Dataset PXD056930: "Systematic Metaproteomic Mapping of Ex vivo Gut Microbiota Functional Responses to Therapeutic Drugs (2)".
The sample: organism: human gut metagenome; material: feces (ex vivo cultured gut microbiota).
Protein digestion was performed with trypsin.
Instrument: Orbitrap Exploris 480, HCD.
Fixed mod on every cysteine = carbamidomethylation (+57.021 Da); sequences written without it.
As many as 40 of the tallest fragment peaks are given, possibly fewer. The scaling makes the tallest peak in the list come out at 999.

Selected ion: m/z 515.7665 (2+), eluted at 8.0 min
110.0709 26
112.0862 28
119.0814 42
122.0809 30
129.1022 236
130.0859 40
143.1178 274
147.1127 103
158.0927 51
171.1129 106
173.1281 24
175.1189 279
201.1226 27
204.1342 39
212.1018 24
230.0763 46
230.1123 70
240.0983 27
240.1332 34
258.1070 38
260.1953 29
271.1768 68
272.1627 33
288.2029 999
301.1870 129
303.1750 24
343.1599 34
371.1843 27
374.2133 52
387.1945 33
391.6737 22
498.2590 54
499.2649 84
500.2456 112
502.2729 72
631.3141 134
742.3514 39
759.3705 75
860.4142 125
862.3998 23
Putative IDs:
1. GITQEQAQR (0.99)
Modifications: none
Calculated monoisotopic mass: 1029.5203 Da
Error: -1.8 ppm
Cleavages seen: 7 of 8
Order taken from the database: G1-I2
Labelled peaks: 175.1189 [y1 +R], 303.1750 [y2 +Q], 374.2133 [y3 +A], 502.2729 [y4 +Q], 631.3141 [y5 +E], 759.3705 [y6 +Q], 860.4142 [y7 +T], 171.1129 [b2 +GI], 272.1627 [b3 +T], 158.0927 [y1-NH3], 742.3514 [y6-NH3], 371.1843 [y6-H2O^2], 143.1178 [a2], 112.0862 [imm(R-NH3)]